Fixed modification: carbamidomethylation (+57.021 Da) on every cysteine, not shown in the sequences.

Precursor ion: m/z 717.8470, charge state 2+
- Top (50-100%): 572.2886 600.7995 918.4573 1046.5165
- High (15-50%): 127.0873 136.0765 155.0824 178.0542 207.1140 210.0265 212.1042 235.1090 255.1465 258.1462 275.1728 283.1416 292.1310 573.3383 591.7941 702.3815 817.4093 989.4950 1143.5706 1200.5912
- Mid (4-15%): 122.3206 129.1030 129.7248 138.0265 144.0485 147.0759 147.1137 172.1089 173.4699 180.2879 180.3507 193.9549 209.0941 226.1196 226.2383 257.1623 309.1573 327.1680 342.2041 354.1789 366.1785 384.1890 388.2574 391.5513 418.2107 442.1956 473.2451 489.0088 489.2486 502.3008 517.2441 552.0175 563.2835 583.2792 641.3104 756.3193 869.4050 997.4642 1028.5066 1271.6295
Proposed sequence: YAGPGATDEANIQK
Probability correct: 99%
PTMs: none
Formula: C61H95N17O23
Monoisotopic mass: 1433.6787 Da
Mass error: +0.5 ppm
Cleavages seen: 13 of 13
From protein: dITP/XTP pyrophosphatase (KsCSTR_42810, A0A2C9CI57)
Position in protein: 99-112
Organism: Kuenenia stuttgartiensis
Marked peaks: 127.0873 = internal GP-CO, 129.1030 = y1-H2O, 136.0765 = immonium Y, 147.1137 = y1, 155.0824 = internal GP, 207.1140 = a2, 212.1042 = internal GPG, 226.1196 = internal AGP, 235.1090 = b2, 257.1623 = y2-H2O, 258.1462 = y2-NH3, 275.1728 = y2, 283.1416 = internal AGPG, 292.1310 = b3, 327.1680 = internal PGAT, 388.2574 = y3, 442.1956 = internal PGATD, 489.2486 = a6, 502.3008 = y4, 517.2441 = b6, 563.2835 = y11-H2O²⁺, 572.2886 = y11²⁺, 573.3383 = y5, 591.7941 = y12-H2O²⁺, 600.7995 = y12²⁺, 702.3815 = y6, 817.4093 = y7, 918.4573 = y8, 989.4950 = y9, 1028.5066 = y10-H2O, 1046.5165 = y10, 1143.5706 = y11, 1200.5912 = y12, 1271.6295 = y13

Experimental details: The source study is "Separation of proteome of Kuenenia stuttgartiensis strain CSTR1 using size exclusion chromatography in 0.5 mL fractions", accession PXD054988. The specimen is from Candidatus Kuenenia stuttgartensis. French press lysis, SEC (Superdex 200, 100 mM ammonium bicarbonate), GAPDH internal standard, DTT/IAA, trypsin digestion, C18 desalting, nano-LC-MS/MS on Orbitrap Fusion, 60 min gradient. Conditions of this sample: run type: fraction series; strain: CSTR1; material: cell extract; extract: size exclusion fraction F4 (0.5 mL); fraction: F4. Proteins were proteolysed with trypsin. Instrument: Orbitrap Fusion; fragmentation: HCD.